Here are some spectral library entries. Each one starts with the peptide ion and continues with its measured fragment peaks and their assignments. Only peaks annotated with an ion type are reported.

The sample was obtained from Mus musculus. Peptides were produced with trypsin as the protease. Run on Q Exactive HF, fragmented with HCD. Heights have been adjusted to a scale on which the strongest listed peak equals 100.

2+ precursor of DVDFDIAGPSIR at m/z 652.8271
mass_to_charge 120.081, intensity 34, ion F immonium
mass_to_charge 157.097, intensity 9, ion int(PS-CO)
mass_to_charge 167.081, intensity 6, ion int(PS-H2O)
mass_to_charge 173.129, intensity 6, ion int(SI-CO)
mass_to_charge 175.119, intensity 25, ion y1
mass_to_charge 185.092, intensity 7, ion int(PS)
mass_to_charge 187.108, intensity 100, ion a2
mass_to_charge 201.124, intensity 14, ion int(SI)
mass_to_charge 215.103, intensity 39, ion b2
mass_to_charge 229.118, intensity 11, ion int(DI)
mass_to_charge 235.108, intensity 21, ion int(DF-CO)
mass_to_charge 263.103, intensity 14, ion int(DF)
mass_to_charge 330.129, intensity 34, ion b3
mass_to_charge 378.130, intensity 25, ion int(DFD)
mass_to_charge 472.289, intensity 13, ion y4
mass_to_charge 512.285, intensity 5, ion y5-NH3
mass_to_charge 529.310, intensity 51, ion y5
mass_to_charge 600.347, intensity 62, ion y6
mass_to_charge 713.431, intensity 31, ion y7
mass_to_charge 828.457, intensity 35, ion y8
mass_to_charge 975.527, intensity 15, ion y9
mass_to_charge 1090.552, intensity 21, ion y10
Posterior probability: 99%

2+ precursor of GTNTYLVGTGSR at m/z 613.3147
mass_to_charge 131.082, intensity 25, ion a2
mass_to_charge 136.076, intensity 56, ion Y immonium
mass_to_charge 141.066, intensity 33, ion b2-H2O
mass_to_charge 159.076, intensity 38, ion b2
mass_to_charge 175.119, intensity 32, ion y1
mass_to_charge 198.087, intensity 22, ion int(TN-H2O)
mass_to_charge 216.098, intensity 24, ion int(TN)
mass_to_charge 245.124, intensity 11, ion a3
mass_to_charge 255.109, intensity 25, ion b3-H2O
mass_to_charge 273.118, intensity 25, ion b3
mass_to_charge 319.172, intensity 14, ion y3
mass_to_charge 356.155, intensity 14, ion b4-H2O
mass_to_charge 374.165, intensity 12, ion b4
mass_to_charge 477.241, intensity 86, ion y5
mass_to_charge 576.310, intensity 72, ion y6
mass_to_charge 689.393, intensity 100, ion y7
mass_to_charge 852.457, intensity 53, ion y8
mass_to_charge 953.500, intensity 27, ion y9
Posterior probability: 99%

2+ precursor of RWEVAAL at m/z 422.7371
mass_to_charge 132.102, intensity 94, ion y1
mass_to_charge 203.139, intensity 42, ion y2
mass_to_charge 543.302, intensity 18, ion a4
mass_to_charge 571.299, intensity 57, ion b4
mass_to_charge 614.342, intensity 59, ion a5
mass_to_charge 642.335, intensity 100, ion b5
mass_to_charge 685.377, intensity 68, ion a6
mass_to_charge 713.372, intensity 49, ion b6
Posterior probability: 95%